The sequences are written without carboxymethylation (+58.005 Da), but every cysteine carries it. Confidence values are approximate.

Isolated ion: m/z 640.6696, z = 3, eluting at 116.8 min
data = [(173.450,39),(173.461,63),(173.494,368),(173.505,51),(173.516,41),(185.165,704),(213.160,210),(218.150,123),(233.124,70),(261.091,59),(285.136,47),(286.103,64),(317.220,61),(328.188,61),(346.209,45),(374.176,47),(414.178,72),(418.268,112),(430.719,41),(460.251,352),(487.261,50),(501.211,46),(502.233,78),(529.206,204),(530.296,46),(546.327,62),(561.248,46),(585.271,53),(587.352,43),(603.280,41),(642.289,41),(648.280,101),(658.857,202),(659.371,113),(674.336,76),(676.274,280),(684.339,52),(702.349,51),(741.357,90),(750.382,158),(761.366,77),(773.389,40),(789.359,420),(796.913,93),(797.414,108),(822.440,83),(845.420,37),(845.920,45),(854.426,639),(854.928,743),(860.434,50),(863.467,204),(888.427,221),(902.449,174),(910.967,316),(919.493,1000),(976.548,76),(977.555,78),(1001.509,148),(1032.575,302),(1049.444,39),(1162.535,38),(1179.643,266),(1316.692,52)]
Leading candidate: VLDFEHFLPM[Dioxidation]LQTVAK, 90%
PTMs: dioxidation on M10
Calculated mass: 1918.9863 Da
Error: +0.4 ppm
Bond coverage: 12 of 15
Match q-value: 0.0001
Precursor neutral mass: 1918.987 Da
Order not fixed by the main ion series: F4-E5, M10-L11, A15-K16
Identified fragments:
- y2 +AK, 218.150
- y3 +V, 317.220
- y4 +T, 418.268
- y5 +Q, 546.327
- y7 +M[Dioxidation]L, 822.440
- y8 +P, 919.493
- y8²⁺, 460.251
- y9 +L, 1032.575
- y10 +F, 1179.643
- y11²⁺ +H, 658.857
- y13²⁺ +FE, 796.913
- y14²⁺ +D, 854.426
- y15²⁺ +L, 910.967
- b2 +VL, 213.160
- b3 +D, 328.188
- b6 +FEH, 741.357
- b7 +F, 888.427
- b8 +L, 1001.509
- y14-H2O²⁺, 845.420
- y14-NH3²⁺, 845.920
- a2, 185.165
- a7, 860.434
- internal PM[Dioxidation], 261.091
- internal HF, 285.136
- internal LPM[Dioxidation], 374.176
- internal FEH, 414.178
- internal LPM[Dioxidation]L, 487.261
- internal PM[Dioxidation]LQ, 502.233
- internal DFEH, 529.206
- internal FEHF, 561.248
- internal PM[Dioxidation]LQT, 603.280
- internal PM[Dioxidation]LQTV, 702.349
- y13²⁺+i, 797.414
- y14²⁺+i, 854.928

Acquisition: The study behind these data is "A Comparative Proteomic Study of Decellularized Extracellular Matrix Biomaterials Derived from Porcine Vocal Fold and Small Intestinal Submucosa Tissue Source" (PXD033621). Species sampled: Sus scrofa. Sample conditions: material: small intestinal submucosa; treatment: decellularized (commercial). The proteins had been digested by trypsin. Source instrument: Orbitrap Fusion.